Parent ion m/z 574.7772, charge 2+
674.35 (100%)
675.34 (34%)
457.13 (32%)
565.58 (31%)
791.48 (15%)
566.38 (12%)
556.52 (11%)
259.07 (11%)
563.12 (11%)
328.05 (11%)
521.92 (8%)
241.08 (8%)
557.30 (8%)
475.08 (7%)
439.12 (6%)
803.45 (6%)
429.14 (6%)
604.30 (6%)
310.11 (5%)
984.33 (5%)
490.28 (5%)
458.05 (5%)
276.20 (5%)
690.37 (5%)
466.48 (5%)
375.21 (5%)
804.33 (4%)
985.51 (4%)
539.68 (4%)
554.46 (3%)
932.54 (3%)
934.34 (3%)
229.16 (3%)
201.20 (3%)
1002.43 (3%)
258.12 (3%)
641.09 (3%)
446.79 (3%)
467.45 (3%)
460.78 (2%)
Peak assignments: 490.28 -> y4+, 674.35 -> y6+ +PS, 803.45 -> y7+ +E, 932.54 -> y8+ +E, 475.08 -> b4+, 229.16 -> y2-NH3+, 375.21 -> y3-H2O+, 328.05 -> b3-H2O+, 457.13 -> b4-H2O+, 641.09 -> b6-H2O+, 984.33 -> b9-H2O+, 565.58 -> precursor-H2O++, 458.05 -> b4-H2O+ M+1, 675.34 -> y6+ M+1, 985.51 -> b9-H2O+ M+1
Putative peptide: ESEEPSPFVK
Confidence in the match: confident
Runners-up: none close
Molecular formula: C51H77N11O19
Mass error: +0.1 ppm
Bonds covered: 4 of 9
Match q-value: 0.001
From protein: DUF1995 domain-containing protein (KP509_05G027900, A0A8T2US48)
Precursor neutral mass: 1147.540 Da
Stretches of unproven order: E1-S2, P5-S6, P7-K10

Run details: Material from Ceratopteris richardii was analysed. The sample: run type: fraction series; material: frond extract; extract: native extract, size exclusion chromatography. Digestion protease: trypsin. Recorded on Orbitrap Fusion. Fragment masses are of low resolution, good to about 0.5 m/z.